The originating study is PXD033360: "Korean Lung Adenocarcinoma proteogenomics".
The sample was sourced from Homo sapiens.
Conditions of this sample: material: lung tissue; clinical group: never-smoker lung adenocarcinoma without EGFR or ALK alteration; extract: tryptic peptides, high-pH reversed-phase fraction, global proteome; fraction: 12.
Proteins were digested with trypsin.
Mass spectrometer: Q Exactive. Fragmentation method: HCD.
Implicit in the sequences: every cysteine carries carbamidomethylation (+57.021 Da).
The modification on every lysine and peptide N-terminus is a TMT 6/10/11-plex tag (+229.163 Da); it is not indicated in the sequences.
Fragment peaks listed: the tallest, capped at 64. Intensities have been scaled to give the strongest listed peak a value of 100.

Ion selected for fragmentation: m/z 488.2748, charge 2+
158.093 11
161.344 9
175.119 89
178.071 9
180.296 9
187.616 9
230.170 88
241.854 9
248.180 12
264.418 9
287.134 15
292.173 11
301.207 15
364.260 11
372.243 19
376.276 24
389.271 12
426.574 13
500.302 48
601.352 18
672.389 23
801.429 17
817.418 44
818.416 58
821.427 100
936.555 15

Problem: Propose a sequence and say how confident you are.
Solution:
1. AAQTAER, secure

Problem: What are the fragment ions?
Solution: y1 175.119, b1 301.207, b2 372.243, b3 500.302, b4 601.352, b5 672.389, b6 801.429, y1-NH3 158.093, y2-NH3 287.134, tag ion 230.170

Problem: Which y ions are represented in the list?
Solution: y1.

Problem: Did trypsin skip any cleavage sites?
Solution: No, none.

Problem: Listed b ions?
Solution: b1, b2, b3, b4, b5 and b6.

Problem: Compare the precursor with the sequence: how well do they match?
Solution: The error is +0.3 ppm relative to the theoretical m/z of 488.2747.